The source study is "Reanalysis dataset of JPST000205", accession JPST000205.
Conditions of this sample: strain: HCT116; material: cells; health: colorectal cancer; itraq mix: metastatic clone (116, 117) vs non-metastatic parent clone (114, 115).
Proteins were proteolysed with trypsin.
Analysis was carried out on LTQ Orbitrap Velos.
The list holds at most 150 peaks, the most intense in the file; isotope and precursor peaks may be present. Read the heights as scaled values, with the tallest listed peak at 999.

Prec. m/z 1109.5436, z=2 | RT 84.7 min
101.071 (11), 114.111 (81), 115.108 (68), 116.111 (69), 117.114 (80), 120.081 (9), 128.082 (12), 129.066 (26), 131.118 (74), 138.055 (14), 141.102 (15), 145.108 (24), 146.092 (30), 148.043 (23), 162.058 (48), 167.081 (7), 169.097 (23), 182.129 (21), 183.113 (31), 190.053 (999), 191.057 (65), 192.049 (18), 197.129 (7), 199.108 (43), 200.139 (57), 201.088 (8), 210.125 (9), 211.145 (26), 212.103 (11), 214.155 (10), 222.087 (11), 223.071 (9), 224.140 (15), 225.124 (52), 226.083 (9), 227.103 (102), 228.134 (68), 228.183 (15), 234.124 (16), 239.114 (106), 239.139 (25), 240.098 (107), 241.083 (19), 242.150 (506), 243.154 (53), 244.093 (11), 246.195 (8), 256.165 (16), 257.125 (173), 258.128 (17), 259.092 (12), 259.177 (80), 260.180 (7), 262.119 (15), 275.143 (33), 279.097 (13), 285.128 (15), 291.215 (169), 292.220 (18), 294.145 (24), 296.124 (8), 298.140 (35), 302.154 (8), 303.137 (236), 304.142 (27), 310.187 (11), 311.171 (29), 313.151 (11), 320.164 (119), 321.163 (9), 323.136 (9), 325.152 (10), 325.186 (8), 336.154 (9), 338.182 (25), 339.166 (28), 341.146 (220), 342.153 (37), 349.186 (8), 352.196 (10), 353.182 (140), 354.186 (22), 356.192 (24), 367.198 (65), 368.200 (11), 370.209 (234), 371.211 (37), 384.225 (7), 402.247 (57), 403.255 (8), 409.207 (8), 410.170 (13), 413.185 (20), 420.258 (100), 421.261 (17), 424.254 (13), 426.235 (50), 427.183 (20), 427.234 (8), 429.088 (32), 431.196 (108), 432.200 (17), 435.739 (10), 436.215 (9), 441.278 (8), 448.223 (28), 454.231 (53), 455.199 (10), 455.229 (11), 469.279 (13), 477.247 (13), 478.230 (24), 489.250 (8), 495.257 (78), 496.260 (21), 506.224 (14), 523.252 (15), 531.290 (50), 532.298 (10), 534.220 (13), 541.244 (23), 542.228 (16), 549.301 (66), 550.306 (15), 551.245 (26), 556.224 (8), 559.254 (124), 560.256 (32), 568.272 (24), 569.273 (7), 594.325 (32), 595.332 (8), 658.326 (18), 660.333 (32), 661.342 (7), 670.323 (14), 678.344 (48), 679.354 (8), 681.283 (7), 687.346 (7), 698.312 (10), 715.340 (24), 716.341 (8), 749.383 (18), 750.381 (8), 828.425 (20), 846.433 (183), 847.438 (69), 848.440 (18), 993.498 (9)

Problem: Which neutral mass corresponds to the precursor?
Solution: 2217.073 Da. Working: subtract the proton mass 1.00728 from the m/z, then multiply by 2.

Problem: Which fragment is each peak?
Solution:
m/z 291.215: y1 +K(+144.10)
m/z 420.258: y2 +E
m/z 549.301: y3 +E
m/z 678.344: y4 +E
m/z 749.383: y5 +A
m/z 846.433: y6 +P
m/z 993.498: y7 +F
m/z 190.053: b1 +(+42.01)-M(+15.99)
m/z 303.137: b2 +L
m/z 431.196: b3 +Q
m/z 559.254: b4 +Q
m/z 658.326: b5 +V
m/z 402.247: y2-H2O
m/z 531.290: y3-H2O
m/z 660.333: y4-H2O
m/z 828.425: y6-H2O
m/z 239.139: b2-CH4SO
m/z 285.128: b2-H2O
m/z 367.198: b3-CH4SO
m/z 413.185: b3-H2O
m/z 495.257: b4-CH4SO
m/z 541.244: b4-H2O
m/z 542.228: b4-NH3
m/z 594.325: b5-CH4SO
m/z 162.058: a1
m/z 275.143: a2
m/z 141.102: internal-PA-CO
m/z 169.097: internal-PA
m/z 197.129: internal-VP
m/z 199.108: internal-PE-CO
m/z 200.139: internal-QV-CO
m/z 201.088: internal-AE
m/z 214.155: internal-LQ-CO
m/z 226.083: internal-EN-H2O
m/z 227.103: internal-PE
m/z 228.134: internal-QV
m/z 234.124: internal-NF-CO
m/z 241.083: internal-EE-H2O
m/z 242.150: internal-LQ
m/z 244.093: internal-EN
m/z 257.125: internal-QQ
m/z 259.092: internal-EE
m/z 262.119: internal-NF
m/z 298.140: internal-PAE
m/z 323.136: internal-PEN-H2O
m/z 325.186: internal-QVP
m/z 341.146: internal-PEN
m/z 356.192: internal-QQV
m/z 370.209: internal-LQQ
m/z 427.183: internal-PAEE
m/z 454.231: internal-QVPE
m/z 469.279: internal-LQQV
m/z 489.250: internal-NINF
m/z 556.224: internal-PAEEE
m/z 568.272: internal-PENIN
m/z 715.340: internal-PENINF
m/z 101.071: Q immonium
m/z 120.081: F immonium
m/z 145.108: intact tag
m/z 114.111: tag reporter
m/z 115.108: tag reporter
m/z 116.111: tag reporter
m/z 117.114: tag reporter
m/z 191.057: b1 isotope
m/z 243.154: internal-LQ isotope
m/z 258.128: internal-QQ isotope
m/z 292.220: y1 isotope
m/z 304.142: b2 isotope
m/z 342.153: internal-PEN isotope
m/z 368.200: b3-CH4SO isotope
m/z 371.211: internal-LQQ isotope
m/z 421.261: y2 isotope
m/z 432.200: b3 isotope
m/z 496.260: b4-CH4SO isotope
m/z 532.298: y3-H2O isotope
m/z 550.306: y3 isotope
m/z 560.256: b4 isotope
m/z 569.273: internal-PENIN isotope
m/z 595.332: b5-CH4SO isotope
m/z 661.342: y4-H2O isotope
m/z 716.341: internal-PENINF isotope
m/z 750.381: y5 isotope
m/z 847.438: y6 isotope
m/z 848.440: y6 2nd isotope

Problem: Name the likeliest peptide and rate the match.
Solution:
  (+42.01)-M(+15.99)LQQVPENINFPAEEEK(+144.10) (confidence 99%)

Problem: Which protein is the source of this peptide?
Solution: Isoleucine--tRNA ligase, cytoplasmic (IARS1, P41252), residues 1 to 17.

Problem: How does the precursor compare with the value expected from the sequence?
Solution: Computed m/z 1109.5445, giving -0.9 ppm error.